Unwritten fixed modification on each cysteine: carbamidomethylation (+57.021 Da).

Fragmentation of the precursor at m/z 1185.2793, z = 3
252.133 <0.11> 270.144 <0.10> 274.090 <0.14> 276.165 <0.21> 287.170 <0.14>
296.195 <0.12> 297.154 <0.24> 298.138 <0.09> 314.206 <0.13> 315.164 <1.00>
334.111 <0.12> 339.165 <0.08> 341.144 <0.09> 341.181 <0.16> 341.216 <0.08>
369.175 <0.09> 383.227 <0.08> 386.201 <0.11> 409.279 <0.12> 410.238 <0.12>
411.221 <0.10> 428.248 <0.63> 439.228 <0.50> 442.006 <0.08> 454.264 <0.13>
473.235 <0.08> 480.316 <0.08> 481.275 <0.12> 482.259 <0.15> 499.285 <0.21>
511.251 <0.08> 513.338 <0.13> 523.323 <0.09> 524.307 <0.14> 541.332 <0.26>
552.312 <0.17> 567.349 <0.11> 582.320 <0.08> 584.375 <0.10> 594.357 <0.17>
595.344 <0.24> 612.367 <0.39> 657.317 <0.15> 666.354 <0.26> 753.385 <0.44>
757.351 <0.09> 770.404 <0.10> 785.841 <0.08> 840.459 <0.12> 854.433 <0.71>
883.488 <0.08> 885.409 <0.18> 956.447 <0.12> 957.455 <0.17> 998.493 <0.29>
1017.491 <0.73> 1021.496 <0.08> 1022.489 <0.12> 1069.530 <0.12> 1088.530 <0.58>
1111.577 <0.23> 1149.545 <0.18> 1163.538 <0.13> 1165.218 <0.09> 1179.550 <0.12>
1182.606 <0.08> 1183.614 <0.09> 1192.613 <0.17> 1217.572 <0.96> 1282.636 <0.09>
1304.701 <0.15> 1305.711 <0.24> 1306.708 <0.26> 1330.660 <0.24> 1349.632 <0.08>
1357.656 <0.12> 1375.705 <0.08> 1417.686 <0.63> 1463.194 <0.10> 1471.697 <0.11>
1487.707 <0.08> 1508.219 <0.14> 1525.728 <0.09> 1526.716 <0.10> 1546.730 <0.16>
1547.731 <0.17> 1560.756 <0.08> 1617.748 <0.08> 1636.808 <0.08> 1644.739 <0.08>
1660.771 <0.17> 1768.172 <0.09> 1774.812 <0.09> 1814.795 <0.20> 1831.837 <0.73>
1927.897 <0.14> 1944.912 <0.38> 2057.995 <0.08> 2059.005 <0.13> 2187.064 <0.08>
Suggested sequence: NSLLLAPMPTASTAQILGNNESIEAYTSNIYTR, 0.90
Modified residues: none; Elemental formula: C154H249N41O53S; Monoisotopic mass: 3552.7770 Da; Error: +11.0 ppm; Explained intensity: 66%; Cleavages seen: 22 of 32; From protein: Ribonucleoside-diphosphate reductase (RRM1, A0A671W4U1); Taxon: Sparus aurata
Assignments: 252.133 -> int. PTA-H2O, 270.144 -> int. PTA, 276.165 -> y2, 287.170 -> a3, 296.195 -> int. SLL-H2O, 297.154 -> b3-H2O, 298.138 -> b3-NH3, 314.206 -> int. SLL, 315.164 -> b3, 410.238 -> b4-H2O, 411.221 -> b4-NH3, 428.248 -> b4, 439.228 -> y3, 513.338 -> a5, 523.323 -> b5-H2O, 524.307 -> b5-NH3, 541.332 -> b5, 552.312 -> y4, 584.375 -> a6, 594.357 -> b6-H2O, 595.344 -> b6-NH3, 612.367 -> b6, 657.317 -> y11-NH3++, 666.354 -> y5, 753.385 -> y6, 840.459 -> b8, 854.433 -> y7, 1017.491 -> y8, 1088.530 -> y9, 1217.572 -> y10, 1330.660 -> y11, 1357.656 -> y25++, 1417.686 -> y12, 1463.194 -> y27-NH3++, 1471.697 -> y27++, 1546.730 -> y13, 1547.731 -> y13 13C, 1660.771 -> y14, 1774.812 -> y15, 1814.795 -> y16-NH3, 1831.837 -> y16, 1927.897 -> y17-NH3, 1944.912 -> y17, 2057.995 -> y18, 2059.005 -> y18 13C

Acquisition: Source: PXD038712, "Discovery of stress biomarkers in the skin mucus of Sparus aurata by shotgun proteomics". The biological material was derived from Sparus aurata. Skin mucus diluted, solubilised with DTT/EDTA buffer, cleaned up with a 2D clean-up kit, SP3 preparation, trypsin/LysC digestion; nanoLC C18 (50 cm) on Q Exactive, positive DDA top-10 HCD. Conditions of this sample: material: skin mucus; treatment: hypoxia. enzyme=trypsin. The data come from Q Exactive.